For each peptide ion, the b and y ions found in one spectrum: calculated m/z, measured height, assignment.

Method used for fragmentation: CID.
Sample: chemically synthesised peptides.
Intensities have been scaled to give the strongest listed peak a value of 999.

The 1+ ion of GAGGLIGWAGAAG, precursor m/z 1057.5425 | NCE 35
(469.277,40) <b6>
(526.298,20) <b7>
(532.251,40) <y6>
(589.273,140) <y7>
(702.357,70) <y8>
(712.378,240) <b8>
(783.415,270) <b9>
(815.441,30) <y9>
(840.436,140) <b10>
(872.462,30) <y10>
(911.473,599) <b11>
(929.484,60) <y11>
(982.510,999) <b12>
(1000.521,20) <y12>

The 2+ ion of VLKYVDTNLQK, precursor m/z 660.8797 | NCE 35
(213.160,10) <b2>
(275.171,20) <y2>
(341.255,70) <b3>
(388.255,20) <y3>
(502.298,50) <y4>
(504.318,270) <b4>
(554.803,999) <y9^2>
(603.386,500) <b5>
(611.346,190) <y10^2>
(718.413,480) <b6>
(817.441,440) <y7>
(819.461,30) <b7>
(933.504,20) <b8>
(980.505,719) <y8>
(1046.588,30) <b9>
(1108.600,140) <y9>
(1174.647,50) <b10>

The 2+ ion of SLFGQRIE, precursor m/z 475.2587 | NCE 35
(148.060,60) <y1>
(201.123,330) <b2>
(261.145,60) <y2>
(345.190,20) <b6^2>
(348.192,130) <b3>
(375.201,959) <y6^2>
(401.732,120) <b7^2>
(405.213,50) <b4>
(417.246,200) <y3>
(431.743,40) <y7^2>
(533.272,30) <b5>
(545.304,90) <y4>
(602.326,500) <y5>
(689.373,90) <b6>
(749.394,999) <y6>
(802.457,200) <b7>

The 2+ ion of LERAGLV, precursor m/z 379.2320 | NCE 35
(118.086,180) <y1>
(231.170,50) <y2>
(243.134,170) <b2>
(288.192,20) <y3>
(320.692,160) <b6^2>
(359.229,50) <y4>
(399.235,100) <b3>
(470.272,50) <b4>
(515.330,390) <y5>
(527.294,140) <b5>
(640.378,999) <b6>
(644.373,120) <y6>

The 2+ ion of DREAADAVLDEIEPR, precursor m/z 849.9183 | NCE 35
(272.172,185) <y2>
(436.230,37) <y7^2>
(472.215,444) <b4>
(614.314,370) <y11^2>
(643.341,37) <y5>
(649.815,185) <b12^2>
(658.279,851) <b6>
(714.336,481) <b13^2>
(828.385,296) <b8>
(1227.622,999) <y11>
(1298.659,74) <y12>
(1427.701,333) <y13>

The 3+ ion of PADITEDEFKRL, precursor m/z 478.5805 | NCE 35
(169.097,60) <b2>
(282.187,100) <y4^2>
(284.124,90) <b3>
(288.203,50) <y2>
(346.708,40) <y5^2>
(397.208,50) <b4>
(404.222,160) <y6^2>
(416.298,90) <y3>
(468.743,40) <y7^2>
(498.256,20) <b5>
(519.267,180) <y8^2>
(563.366,80) <y4>
(573.769,20) <b10^2>
(575.809,160) <y9^2>
(627.298,40) <b6>
(633.322,649) <y10^2>
(651.820,100) <b11^2>
(668.841,999) <y11^2>
(692.409,40) <y5>
(742.325,50) <b7>
(807.436,50) <y6>
(871.368,20) <b8>
(936.479,20) <y7>
(1037.526,30) <y8>

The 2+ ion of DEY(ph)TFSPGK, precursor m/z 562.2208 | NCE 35
(204.134,40) <y2>
(245.077,240) <b2>
(301.187,470) <y3>
(388.219,320) <y4>
(488.106,220) <b3>
(504.707,30) <y8^2>
(535.287,200) <y5>
(589.154,90) <b4>
(636.335,340) <y6>
(736.223,40) <b5>
(823.255,170) <b6>
(879.365,999) <y7>
(977.329,20) <b8>

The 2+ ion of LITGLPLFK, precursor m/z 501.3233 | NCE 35
(227.175,240) <b2>
(294.181,10) <y2>
(328.223,40) <b3>
(385.245,30) <b4>
(388.239,60) <y7^2>
(444.781,20) <y8^2>
(617.402,30) <y5>
(674.424,100) <y6>
(775.471,999) <y7>
(855.534,10) <b8>
(888.555,10) <y8>

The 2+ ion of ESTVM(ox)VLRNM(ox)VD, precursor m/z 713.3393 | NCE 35
(233.113,40) <y2>
(318.130,20) <b3>
(380.149,20) <y3>
(382.192,10) <y6^2>
(417.198,30) <b4>
(431.726,10) <y7^2>
(466.747,50) <b8^2>
(494.192,100) <y4>
(505.244,30) <y8^2>
(523.769,70) <b9^2>
(554.778,40) <y9^2>
(564.233,50) <b5>
(597.286,579) <b10^2>
(605.302,110) <y10^2>
(646.820,999) <b11^2>
(648.818,80) <y11^2>
(650.293,410) <y5>
(663.302,140) <b6>
(763.377,180) <y6>
(776.386,130) <b7>
(862.445,120) <y7>
(932.487,220) <b8>
(1009.481,180) <y8>
(1046.530,50) <b9>
(1108.549,20) <y9>
(1193.565,50) <b10>